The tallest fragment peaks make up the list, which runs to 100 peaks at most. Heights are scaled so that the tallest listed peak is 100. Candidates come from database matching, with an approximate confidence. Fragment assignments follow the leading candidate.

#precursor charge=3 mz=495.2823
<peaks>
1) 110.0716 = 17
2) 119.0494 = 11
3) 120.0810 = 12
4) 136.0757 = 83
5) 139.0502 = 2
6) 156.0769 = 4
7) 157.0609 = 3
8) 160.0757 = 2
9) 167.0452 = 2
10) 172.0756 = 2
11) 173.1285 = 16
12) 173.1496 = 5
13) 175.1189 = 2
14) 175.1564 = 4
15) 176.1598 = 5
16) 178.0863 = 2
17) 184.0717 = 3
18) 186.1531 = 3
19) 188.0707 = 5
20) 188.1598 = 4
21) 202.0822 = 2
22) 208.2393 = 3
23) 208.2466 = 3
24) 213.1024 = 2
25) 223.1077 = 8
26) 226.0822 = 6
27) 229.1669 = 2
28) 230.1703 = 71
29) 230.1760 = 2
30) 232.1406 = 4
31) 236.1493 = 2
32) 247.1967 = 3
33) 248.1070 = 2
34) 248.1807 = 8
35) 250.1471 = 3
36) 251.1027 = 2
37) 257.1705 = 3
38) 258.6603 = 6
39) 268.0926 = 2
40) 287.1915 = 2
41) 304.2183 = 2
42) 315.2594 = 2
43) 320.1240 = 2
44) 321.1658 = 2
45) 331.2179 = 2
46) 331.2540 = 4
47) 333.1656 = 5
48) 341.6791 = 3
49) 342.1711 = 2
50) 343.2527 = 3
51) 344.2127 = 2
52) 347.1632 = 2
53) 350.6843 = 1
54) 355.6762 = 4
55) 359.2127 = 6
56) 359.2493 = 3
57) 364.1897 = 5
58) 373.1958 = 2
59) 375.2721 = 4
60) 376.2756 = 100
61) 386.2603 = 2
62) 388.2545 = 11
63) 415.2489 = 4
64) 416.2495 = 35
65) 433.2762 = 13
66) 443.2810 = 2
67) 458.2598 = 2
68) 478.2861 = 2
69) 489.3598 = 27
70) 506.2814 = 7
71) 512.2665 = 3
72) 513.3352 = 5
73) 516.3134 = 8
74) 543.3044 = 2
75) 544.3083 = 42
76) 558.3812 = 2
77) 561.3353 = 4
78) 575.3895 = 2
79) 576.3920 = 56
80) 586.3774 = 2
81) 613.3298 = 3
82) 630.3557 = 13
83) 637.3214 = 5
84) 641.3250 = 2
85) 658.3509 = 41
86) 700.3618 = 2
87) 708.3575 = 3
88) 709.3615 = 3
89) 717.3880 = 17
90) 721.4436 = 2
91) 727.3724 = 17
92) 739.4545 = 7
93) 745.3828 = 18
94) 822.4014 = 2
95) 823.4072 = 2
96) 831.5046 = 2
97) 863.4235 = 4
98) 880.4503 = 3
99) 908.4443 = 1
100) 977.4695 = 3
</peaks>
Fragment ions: 376.2756 y1 | 136.0757 Imm-Y | 230.1703 whole tag | 576.3920 y3 | 544.3083 b2 | 658.3509 b3 | 416.2495 b1 | 489.3598 y2 | 745.3828 b4 | 717.3880 a4 | 727.3724 b4-H2O | 630.3557 a3 | 388.2545 a1 | 223.1077 SY-CO internal | 516.3134 a2 | 739.4545 y4 | 364.1897 YSI internal | 184.0717 NS-H2O internal | 977.4695 b6-H2O | 359.2493 y1-NH3 | 880.4503 a5 | 641.3250 b3-NH3 | 558.3812 y3-H2O | 251.1027 SY internal | 721.4436 y4-H2O | 202.0822 NS internal | 908.4443 b5
Sequence: [TMT6plex]-WQNSYSIK[TMT6plex]
Est. probability: 0.99
PTMs: a TMT 6/10/11-plex tag on the N-terminus and a TMT 6/10/11-plex tag on K8 | Precursor mass error: +1.0 ppm | Matched intensity: 68% | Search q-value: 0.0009

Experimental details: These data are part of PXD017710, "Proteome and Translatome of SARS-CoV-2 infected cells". Source species: Homo sapiens. The proteins underwent trypsin digestion. Spectra were acquired by HCD fragmentation; the instrument was Q Exactive HF.